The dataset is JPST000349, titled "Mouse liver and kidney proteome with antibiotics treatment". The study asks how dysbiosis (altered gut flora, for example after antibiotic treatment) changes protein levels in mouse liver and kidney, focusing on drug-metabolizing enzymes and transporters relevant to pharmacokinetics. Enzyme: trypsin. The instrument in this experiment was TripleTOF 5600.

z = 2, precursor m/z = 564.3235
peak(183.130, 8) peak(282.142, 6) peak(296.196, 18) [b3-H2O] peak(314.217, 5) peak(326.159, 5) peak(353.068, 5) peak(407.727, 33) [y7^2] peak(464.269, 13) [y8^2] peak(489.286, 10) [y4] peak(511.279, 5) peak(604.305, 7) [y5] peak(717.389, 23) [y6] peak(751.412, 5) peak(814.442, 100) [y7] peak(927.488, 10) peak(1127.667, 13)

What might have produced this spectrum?
ISIPLDSNLR
Conf.: 99%

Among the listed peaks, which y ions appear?
y4, y5, y6, y7 and y8.